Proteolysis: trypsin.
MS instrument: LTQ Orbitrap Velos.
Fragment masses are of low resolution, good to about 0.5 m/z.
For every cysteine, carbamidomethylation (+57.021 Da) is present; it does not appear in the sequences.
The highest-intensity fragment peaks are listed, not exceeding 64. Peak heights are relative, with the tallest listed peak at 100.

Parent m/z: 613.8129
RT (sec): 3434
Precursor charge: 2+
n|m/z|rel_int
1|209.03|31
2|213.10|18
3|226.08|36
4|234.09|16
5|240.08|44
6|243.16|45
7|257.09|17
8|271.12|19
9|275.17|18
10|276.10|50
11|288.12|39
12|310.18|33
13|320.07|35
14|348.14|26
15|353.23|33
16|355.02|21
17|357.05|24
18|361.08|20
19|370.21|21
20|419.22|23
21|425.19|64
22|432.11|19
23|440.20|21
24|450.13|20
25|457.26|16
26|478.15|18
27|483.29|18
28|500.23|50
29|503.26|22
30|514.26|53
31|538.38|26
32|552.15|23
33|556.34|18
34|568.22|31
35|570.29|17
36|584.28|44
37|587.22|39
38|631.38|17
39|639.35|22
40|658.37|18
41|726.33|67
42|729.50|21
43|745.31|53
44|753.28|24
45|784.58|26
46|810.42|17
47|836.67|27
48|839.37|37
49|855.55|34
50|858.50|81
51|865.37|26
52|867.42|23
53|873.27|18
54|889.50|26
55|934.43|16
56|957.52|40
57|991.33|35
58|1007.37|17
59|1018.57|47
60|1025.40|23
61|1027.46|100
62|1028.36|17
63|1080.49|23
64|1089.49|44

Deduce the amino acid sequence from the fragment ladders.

Converting the precursor at m/z 613.8129 (2+) to neutral mass gives 1225.611 Da.

Start at 19.018 (water plus a proton) and follow the y series from the C-terminus:
y2 275.17: +256.15 = a mass that would fit K/Q + K/Q
y(n) 729.50: +454.33 = a gap, not read here
y(n) 889.50: +160.00 = C(+57.02)
y(n) 1018.57: +129.07 = E
y(n) 1089.49: +70.92 = A
What remains between the final y ion and the whole peptide (MH+)? 137.13 = H

The b ladder begins at 1.007 (a proton) and is read from the N-terminus:
b2 209.03: +208.02 = a gap, perhaps A + H
b(n) 726.33: +517.30 = a gap, not read here
b(n) 839.37: +113.04 = L/I
b(n) 1080.49: +241.12 = a gap, perhaps K/Q + L/I
What remains between the final b ion and the whole peptide (MH+, less water)? 128.12 = K/Q

Joining the ladders at b 726.33 and y 729.50: 228.20 = a gap, perhaps D + L/I, or E + V, or M + P, or N + N
Joining the ladders at b 839.37 and y 275.17: 113.09 = L/I
Joining the ladders at b 1080.49 and y 275.17: 128.03 = K/Q

Partial sequence: HAEC[gap 228.20]LL(K/Q)(K/Q). Leu and Ile weigh the same, so both are written L.

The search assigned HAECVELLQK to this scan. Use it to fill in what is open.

VE weighs 228.111, for the gap of 228.20.
The whole peptide comes to 1225.613 Da, against 1225.611 measured.

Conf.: 90%
Assigned peaks:
209.03: b2
257.09: y2-H2O
275.17: y2
310.18: a3
320.07: b3-H2O
370.21: y3-H2O
483.29: y4-H2O
726.33: b6
729.50: y6
839.37: b7
889.50: y7
934.43: b8-H2O
1018.57: y8
1080.49: b9
1089.49: y9